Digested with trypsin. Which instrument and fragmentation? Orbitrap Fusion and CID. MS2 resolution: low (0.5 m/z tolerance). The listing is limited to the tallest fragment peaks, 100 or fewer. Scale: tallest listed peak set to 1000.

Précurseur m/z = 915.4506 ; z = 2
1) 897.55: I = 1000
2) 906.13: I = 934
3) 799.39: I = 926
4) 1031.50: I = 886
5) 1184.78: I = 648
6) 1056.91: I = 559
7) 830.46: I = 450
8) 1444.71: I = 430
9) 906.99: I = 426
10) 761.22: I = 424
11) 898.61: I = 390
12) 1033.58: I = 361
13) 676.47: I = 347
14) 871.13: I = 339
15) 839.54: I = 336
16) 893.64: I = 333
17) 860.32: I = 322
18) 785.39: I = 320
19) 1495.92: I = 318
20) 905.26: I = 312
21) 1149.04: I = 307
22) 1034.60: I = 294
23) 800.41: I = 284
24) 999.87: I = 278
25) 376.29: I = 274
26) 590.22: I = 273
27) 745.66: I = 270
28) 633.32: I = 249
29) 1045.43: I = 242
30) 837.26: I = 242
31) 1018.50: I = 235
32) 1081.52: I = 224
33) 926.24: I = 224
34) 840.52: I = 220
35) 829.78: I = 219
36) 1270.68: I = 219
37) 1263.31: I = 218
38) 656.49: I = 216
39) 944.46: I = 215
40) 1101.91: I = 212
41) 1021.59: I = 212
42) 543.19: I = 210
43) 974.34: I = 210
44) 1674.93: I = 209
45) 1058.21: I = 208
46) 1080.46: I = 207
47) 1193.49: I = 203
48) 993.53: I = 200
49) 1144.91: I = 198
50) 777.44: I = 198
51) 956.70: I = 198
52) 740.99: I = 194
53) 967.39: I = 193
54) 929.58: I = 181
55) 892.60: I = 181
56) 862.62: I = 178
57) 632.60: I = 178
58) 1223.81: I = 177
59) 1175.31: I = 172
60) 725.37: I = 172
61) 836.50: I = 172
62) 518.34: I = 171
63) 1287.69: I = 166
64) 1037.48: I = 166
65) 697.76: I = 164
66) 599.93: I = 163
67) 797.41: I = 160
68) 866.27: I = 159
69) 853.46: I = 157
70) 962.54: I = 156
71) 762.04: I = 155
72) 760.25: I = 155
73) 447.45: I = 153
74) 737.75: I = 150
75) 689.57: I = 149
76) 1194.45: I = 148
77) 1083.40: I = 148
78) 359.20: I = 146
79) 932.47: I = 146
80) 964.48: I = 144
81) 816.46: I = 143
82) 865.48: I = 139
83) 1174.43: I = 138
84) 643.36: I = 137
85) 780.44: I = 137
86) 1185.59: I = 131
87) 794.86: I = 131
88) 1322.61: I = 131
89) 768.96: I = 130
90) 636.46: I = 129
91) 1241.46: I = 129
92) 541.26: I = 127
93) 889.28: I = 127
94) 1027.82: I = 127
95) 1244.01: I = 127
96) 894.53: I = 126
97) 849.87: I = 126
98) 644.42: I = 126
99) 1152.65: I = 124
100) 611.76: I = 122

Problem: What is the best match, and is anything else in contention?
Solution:
1. [+229.1629]-EAILEMDSYYPNR: 0.98

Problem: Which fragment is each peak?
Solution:
mz,ion
906.13,prec-H2O 2+
799.39,y6
1031.50,b7
1444.71,b10
785.39,b5
800.41,y6 isotope
1045.43,y8
656.49,b4
543.19,b3
1287.69,y10
359.20,b1
1174.43,y9

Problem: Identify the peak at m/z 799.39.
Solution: Ion: y6. m/z: 799.39. Corresponds to the last 6 residues (SYYPNR), charge 1+.